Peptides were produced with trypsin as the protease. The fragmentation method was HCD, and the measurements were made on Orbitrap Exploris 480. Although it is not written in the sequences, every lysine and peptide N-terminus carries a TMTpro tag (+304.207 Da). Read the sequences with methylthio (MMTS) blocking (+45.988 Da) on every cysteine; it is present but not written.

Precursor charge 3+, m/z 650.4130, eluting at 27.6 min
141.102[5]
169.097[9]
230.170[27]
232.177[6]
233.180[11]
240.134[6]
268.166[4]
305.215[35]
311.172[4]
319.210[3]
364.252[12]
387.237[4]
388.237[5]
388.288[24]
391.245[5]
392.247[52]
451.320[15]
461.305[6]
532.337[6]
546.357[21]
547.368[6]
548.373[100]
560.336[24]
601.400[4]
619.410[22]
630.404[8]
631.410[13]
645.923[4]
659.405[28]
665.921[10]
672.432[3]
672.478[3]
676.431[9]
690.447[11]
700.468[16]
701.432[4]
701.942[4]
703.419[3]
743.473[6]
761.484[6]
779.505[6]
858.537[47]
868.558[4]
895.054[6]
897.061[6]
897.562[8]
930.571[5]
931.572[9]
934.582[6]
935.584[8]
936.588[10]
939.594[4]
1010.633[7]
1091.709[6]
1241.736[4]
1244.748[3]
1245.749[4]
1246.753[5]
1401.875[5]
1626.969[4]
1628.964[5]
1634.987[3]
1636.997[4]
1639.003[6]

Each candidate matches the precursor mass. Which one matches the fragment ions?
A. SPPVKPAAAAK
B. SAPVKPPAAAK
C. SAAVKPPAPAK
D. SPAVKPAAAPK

D.

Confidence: 99%
Annotation: int PA-CO at 141.102 | int PA at 169.097 | int PAA at 240.134 | int PAV at 268.166 | intact tag at 305.215 | int PAAA at 311.172 | a_1 at 364.252 | b_1 at 392.247 | y_1 at 451.320 | a_2 at 461.305 | a_3 at 532.337 | b_5++ at 546.357 | y_2 at 548.373 | b_3 at 560.336 | y_3-H2O at 601.400 | y_3 at 619.410 | b_7++ at 630.404 | a_4 at 631.410 | y_7++ at 645.923 | b_4 at 659.405 | b_8++ at 665.921 | y_4-H2O at 672.432 | y_4 at 690.447 | int PAVK at 700.468 | y_5 at 761.484 | y_10++ at 779.505 | y_6 at 858.537 | int PAVKPA at 868.558 | b_5 at 1091.709 | b_9 at 1401.875